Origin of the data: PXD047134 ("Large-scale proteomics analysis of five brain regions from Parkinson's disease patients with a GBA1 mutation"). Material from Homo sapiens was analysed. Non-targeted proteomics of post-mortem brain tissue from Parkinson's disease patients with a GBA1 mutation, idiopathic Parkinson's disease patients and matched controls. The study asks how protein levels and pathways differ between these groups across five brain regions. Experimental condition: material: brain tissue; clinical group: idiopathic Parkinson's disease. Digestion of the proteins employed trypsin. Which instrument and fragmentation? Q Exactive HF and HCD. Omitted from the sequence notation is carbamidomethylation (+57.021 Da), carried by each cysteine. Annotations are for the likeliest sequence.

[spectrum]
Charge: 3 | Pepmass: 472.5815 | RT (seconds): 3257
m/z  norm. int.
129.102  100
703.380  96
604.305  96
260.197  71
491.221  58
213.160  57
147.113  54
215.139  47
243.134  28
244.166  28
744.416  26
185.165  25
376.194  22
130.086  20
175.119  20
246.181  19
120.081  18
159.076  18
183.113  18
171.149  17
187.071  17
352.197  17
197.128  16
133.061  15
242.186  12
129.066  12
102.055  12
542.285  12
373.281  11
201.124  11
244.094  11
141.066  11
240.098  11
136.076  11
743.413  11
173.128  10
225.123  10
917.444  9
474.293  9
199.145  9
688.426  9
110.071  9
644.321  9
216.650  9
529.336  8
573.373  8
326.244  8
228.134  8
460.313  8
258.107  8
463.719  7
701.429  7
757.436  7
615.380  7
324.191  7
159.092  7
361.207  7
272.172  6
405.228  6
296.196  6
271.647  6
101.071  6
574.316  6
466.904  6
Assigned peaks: 147.113: y1; 260.197: y2; 373.281: y3; 460.313: y4; 129.102: y1-H2O; 130.086: y1-NH3; 242.186: y2-H2O; 529.336: y5-H2O; 466.904: p-NH3+++; 102.055: imm E; 136.076: imm Y; 159.092: imm W
Proposed sequence: AYYWRESSLLK
Probability: 0.85
Modified residues: none
Elemental formula: C67H98N16O18
Calculated monoisotopic mass: 1414.7245 Da
Matched intensity: 26%
Cleavages seen: 4 of 10
Measured neutral mass: 1414.723 Da
Stretches of unproven order: A1-S7